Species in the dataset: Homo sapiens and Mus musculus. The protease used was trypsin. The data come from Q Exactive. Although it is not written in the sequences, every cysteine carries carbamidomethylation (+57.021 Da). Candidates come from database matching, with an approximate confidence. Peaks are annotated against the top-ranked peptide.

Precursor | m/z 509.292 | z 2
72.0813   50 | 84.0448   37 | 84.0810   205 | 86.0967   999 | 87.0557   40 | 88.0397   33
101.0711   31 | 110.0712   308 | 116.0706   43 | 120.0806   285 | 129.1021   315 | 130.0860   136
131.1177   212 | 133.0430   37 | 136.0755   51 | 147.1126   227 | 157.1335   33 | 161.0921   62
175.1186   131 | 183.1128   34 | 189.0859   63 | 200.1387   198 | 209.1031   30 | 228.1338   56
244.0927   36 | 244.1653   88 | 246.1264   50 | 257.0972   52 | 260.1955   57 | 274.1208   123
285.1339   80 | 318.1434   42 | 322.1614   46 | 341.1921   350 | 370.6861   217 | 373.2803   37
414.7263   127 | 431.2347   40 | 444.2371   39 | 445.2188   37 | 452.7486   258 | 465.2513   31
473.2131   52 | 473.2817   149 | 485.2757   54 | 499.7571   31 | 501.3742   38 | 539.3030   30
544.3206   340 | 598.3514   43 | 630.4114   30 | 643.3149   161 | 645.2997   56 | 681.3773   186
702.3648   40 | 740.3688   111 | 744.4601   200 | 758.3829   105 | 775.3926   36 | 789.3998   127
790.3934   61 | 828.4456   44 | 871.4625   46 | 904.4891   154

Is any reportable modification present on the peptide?
No modification to report.

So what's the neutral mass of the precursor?
Result 1016.569 Da; calc: (m/z − 1.00728) × 2.

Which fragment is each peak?
147.1126 -> y1 +K, 260.1955 -> y2 +L, 373.2803 -> y3 +L, 501.3742 -> y4 +K, 630.4114 -> y5 +E, 744.4601 -> y6 +N, 904.4891 -> y7 +C, 452.7486 -> y7++, 274.1208 -> b2 +LC, 645.2997 -> b5 +NEK, 758.3829 -> b6 +L, 871.4625 -> b7 +L, 129.1021 -> y1-H2O, 130.0860 -> y1-NH3, 444.2371 -> y7-NH3++, 740.3688 -> b6-H2O, 370.6861 -> b6-H2O++, 246.1264 -> a2, 84.0448 -> imm(E-H2O), 84.0810 -> imm(K-NH3), 86.0967 -> imm(L/I), 87.0557 -> imm(N), 133.0430 -> imm(C(cam))

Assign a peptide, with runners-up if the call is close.
LCNEKLLK
Reliability: 99%

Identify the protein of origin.
RNA-binding protein RO60 (RO60, P10155, Homo sapiens), residues 308 to 315.

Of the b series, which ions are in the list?
b2, b5, b6 and b7.

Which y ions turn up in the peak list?
y1, y2, y3, y4, y5, y6 and y7.

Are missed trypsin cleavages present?
Total missed: 1 (after K5).